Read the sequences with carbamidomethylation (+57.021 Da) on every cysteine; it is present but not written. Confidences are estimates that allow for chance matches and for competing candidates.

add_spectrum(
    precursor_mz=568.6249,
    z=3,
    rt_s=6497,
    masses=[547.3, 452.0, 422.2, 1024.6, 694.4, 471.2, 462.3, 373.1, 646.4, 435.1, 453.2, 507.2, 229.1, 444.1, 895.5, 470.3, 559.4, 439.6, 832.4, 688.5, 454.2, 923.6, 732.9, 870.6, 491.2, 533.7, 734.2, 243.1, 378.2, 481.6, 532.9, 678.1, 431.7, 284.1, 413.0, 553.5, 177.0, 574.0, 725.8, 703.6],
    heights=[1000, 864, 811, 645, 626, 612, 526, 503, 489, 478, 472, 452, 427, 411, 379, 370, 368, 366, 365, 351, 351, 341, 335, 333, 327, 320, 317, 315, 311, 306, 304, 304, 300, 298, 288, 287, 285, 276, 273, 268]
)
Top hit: VEALGPLENSFLDGSR
Assignment confidence: secure
Alternatives: none
PTMs: none; Formula: C74H118N20O26; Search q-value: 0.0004; From protein: Ankyrin repeat domain-containing protein 11 (ANKRD11, Q6UB99); Organism: Homo sapiens; Order taken from the database: V1-E2, A3-L4, L12-R16
Fragment annotation: 229.1 -> b2, 284.1 -> b6++, 462.3 -> b9++, 470.3 -> b5, 547.3 -> y5, 646.4 -> y12++, 694.4 -> y6, 895.5 -> y8, 923.6 -> b9, 1024.6 -> y9

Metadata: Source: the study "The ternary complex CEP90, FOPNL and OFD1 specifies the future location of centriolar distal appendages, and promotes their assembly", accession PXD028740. This one is from Homo sapiens. Recorded for this sample: strain: HEK293 Flp-In T-REx; material: centrosome-nucleus complexes; extract: streptavidin pull-down (BioID). For digestion, trypsin was used. Tandem mass spectra were obtained on Orbitrap Fusion by means of CID fragmentation. Expect fragment mass errors of up to 0.5 m/z.